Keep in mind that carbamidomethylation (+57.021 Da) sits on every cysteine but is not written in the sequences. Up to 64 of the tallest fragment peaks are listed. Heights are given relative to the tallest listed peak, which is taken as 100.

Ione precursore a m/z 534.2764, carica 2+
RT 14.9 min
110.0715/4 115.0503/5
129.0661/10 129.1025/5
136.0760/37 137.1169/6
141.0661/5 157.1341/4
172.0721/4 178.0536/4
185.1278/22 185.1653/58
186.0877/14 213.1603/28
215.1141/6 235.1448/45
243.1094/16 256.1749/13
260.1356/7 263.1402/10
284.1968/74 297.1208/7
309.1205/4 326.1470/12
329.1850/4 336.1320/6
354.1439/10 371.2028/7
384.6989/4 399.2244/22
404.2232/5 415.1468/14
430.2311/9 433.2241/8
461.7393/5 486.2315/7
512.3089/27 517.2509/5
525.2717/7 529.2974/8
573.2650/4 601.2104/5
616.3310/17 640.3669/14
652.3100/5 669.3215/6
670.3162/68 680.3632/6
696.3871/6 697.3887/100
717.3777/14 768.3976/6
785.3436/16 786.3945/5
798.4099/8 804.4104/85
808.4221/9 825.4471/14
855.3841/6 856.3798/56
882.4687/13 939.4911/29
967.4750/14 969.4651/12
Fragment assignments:
185.1278	y1 +R(+10.01)
284.1968	y2 +V
399.2244	y3 +D
512.3089	y4 +L
640.3669	y5 +Q
697.3887	y6 +G
825.4471	y7 +Q
882.4687	y8 +G
939.4911	y9 +G
129.0661	b2 +GA
186.0877	b3 +G
243.1094	b4 +G
680.3632	y6-NH3
808.4221	y7-NH3
404.2232	y7-H2O²⁺
433.2241	y8-NH3²⁺
461.7393	y9-NH3²⁺
354.1439	b5-NH3
652.3100	b8-NH3
215.1141	a4
525.2717	prec-H2O²⁺
Ranked matches: {"GAGGQGQLDVR(+10.01)": "99%"}
Chemical formula: C36[13C]6H72N12[15N]4O16
Monoisotopic mass: 1066.5395 Da
Error: -1.2 ppm
Intensity explained: 39%
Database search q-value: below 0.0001
Species: Homo sapiens

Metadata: organism=Homo sapiens. Recorded for this sample: strain: PC-3; material: cells; extract: streptavidin pull-down of APEX-biotinylated proteins; silac mix: light empty-vector APEX control and heavy APEX-G3BP1. Digested with trypsin. Fragmentation: HCD; instrument: Orbitrap Fusion Lumos.